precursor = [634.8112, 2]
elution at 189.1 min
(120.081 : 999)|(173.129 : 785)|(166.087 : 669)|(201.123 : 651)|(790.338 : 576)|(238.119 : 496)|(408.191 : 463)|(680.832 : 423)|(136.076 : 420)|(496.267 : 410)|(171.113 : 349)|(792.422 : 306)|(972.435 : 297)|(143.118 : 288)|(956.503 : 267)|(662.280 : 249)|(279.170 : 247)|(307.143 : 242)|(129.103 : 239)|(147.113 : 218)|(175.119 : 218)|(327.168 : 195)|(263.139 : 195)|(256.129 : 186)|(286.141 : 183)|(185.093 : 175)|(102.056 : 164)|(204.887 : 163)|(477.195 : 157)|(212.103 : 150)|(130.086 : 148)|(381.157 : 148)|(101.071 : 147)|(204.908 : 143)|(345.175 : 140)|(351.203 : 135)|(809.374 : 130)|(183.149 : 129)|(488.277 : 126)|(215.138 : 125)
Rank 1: DPYTGQQISLF
Est. probability: 0.99
Elemental formula: C58H85N13O19; Precursor mass error: -0.5 ppm; Intensity explained: 36%; Observed mass: 1267.608 Da; Specificity: one end was not made by the enzyme; Order not fixed by the main ion series: D1-T4, G5-Q6, I8-S9
Labelled peaks:
* 166.09 = y1
* 279.17 = y2
* 792.42 = y7
* 477.20 = b4
* 662.28 = b6
* 790.34 = b7
* 972.44 = b9-H2O
* 185.09 = a2
* 101.07 = immonium Q
* 120.08 = immonium F
* 136.08 = immonium Y

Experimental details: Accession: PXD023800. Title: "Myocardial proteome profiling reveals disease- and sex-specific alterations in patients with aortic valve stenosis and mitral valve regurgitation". Organism: Homo sapiens. Recorded for this sample: run type: pooled QC; method: Q Exactive HF-X, label-free data-dependent acquisition, unfractionated. Protease used: trypsin. For these spectra the fragmentation method was HCD.